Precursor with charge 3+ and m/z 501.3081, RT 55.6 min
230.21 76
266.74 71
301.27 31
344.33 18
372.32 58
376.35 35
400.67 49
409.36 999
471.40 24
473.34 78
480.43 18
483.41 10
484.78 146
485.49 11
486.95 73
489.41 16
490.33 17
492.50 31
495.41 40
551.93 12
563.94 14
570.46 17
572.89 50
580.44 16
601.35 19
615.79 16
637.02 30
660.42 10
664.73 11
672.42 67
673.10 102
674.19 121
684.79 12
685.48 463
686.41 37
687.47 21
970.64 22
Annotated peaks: 409.36: y5++, 685.48: b5, 266.74: y2++, 372.32: a2, 495.41: parent-H2O+++, 686.41: b5 M+1, 376.35: y1, 301.27: b1, 471.40: b3, 970.64: b8, 570.46: b4
Top candidate: [TMT6plex]-AVAVDLGN[Deamidated]RK[TMT6plex]
Est. probability: 0.98
Modified residues: a TMT 6/10/11-plex tag on the N-terminus, deamidation on N8 and a TMT 6/10/11-plex tag on K10
Elemental formula: C60[13C]8H118N16[15N]2O19
Monoisotopic mass: 1500.9030 Da
Mass error: -0.3 ppm
Intensity explained: 63%
Precursor neutral mass: 1500.902 Da
Order taken from the database: V2-A3, L6-N8

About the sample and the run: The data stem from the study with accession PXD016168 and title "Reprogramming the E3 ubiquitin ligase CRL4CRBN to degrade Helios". Species sampled: Homo sapiens. Conditions of this sample: run type: fraction series; strain: Jurkat; material: cells; health: T-cell acute lymphoblastic leukemia cell line; time: 4 hours; tmt channels: vehicle (DMSO) x3, ALV1 1 µM, ALV2 1 µM; fraction: 13. The proteins were cleaved with trypsin. The instrument was Orbitrap Fusion Lumos, and the fragmentation method was CID. Fragment m/z values are accurate only to about 0.5.